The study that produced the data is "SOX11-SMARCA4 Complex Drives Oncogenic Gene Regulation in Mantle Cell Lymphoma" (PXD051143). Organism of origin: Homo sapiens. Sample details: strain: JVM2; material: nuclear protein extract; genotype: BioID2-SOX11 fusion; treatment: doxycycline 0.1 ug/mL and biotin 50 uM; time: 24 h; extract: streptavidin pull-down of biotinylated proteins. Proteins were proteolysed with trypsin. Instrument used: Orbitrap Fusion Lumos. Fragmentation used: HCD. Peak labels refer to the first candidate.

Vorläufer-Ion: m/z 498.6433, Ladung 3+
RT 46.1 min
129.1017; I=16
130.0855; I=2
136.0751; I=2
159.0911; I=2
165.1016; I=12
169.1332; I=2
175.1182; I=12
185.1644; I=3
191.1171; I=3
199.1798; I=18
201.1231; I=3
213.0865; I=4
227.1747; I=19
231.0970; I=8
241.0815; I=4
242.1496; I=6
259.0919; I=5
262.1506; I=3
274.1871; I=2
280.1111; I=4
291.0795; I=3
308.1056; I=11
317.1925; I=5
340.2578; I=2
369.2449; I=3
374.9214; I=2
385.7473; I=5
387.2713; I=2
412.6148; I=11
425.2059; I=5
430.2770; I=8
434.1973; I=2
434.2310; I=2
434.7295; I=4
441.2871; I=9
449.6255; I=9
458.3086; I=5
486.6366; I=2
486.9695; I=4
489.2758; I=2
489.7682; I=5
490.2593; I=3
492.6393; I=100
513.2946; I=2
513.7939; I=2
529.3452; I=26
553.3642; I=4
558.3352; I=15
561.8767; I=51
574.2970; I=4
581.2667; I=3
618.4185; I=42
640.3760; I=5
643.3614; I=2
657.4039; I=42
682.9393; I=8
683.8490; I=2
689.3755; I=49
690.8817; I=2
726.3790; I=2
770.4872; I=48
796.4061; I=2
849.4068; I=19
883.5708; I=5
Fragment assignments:
175.1182  y1
231.0970  a2
241.0815  b2-H2O
259.0919  b2
374.9214  y9+++
412.6148  y10+++
441.2871  y7++
492.6393  parent-H2O+++
553.3642  y9-NH3++
561.8767  y9++
618.4185  y10++
682.9393  y11++
Best match: EELKLNIRPLLR
P(correct): 0.90
Calculated mass: 1492.9089 Da | Error: -0.6 ppm | Intensity explained: 38% | Bond coverage: 5 of 11 | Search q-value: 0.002 | Precursor neutral mass: 1492.908 Da